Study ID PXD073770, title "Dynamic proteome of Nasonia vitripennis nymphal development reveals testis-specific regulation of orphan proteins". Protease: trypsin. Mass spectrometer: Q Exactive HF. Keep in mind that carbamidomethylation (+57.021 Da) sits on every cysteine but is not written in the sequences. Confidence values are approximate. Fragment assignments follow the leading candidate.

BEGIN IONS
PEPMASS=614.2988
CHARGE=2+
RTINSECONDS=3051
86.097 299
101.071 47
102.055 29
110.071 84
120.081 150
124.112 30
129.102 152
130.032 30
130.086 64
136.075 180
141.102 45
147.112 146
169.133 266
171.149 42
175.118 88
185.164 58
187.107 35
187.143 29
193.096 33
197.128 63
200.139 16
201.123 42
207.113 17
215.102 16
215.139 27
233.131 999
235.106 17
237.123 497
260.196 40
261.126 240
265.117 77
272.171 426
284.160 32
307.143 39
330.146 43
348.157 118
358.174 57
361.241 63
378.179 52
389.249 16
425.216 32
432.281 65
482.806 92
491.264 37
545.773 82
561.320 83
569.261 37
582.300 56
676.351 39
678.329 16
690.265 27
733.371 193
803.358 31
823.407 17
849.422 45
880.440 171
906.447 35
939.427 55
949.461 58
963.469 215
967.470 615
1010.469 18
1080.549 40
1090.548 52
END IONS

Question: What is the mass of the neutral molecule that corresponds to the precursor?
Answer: By the relation M = (m/z − 1.00728) × 2, M is 1226.583 Da.

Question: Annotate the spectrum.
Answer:
147.112  y1 +K
260.196  y2 +I
361.241  y3 +T
432.281  y4 +A
561.320  y5 +E
676.351  y6 +D
733.371  y7 +G
880.440  y8 +F
967.470  y9 +S
1080.549  y10 +I
261.126  b2 +M(+15.99)I
348.157  b3 +S
129.102  y1-H2O
130.086  y1-NH3
949.461  y9-H2O
197.128  b2-CH4SO
284.160  b3-CH4SO
330.146  b3-H2O
803.358  b8-CH4SO
233.131  a2
582.300  parent-CH4SO++
187.143  internal TI-CO
201.123  internal IS
207.113  internal SF-CO
215.139  internal TI
235.106  internal SF
86.097  imm(L/I)
102.055  imm(E)
120.081  imm(F)

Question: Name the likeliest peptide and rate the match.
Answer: M(+15.99)ISFGDEATIK (prob. 99%)
Probable second peptide in the scan: TYGGPNFLACK, charge 2, m/z 614.30; its peaks: b2 265.117, y2 307.143, y3 378.179, y4 491.264, y7 849.422, y8 906.447, y9 963.469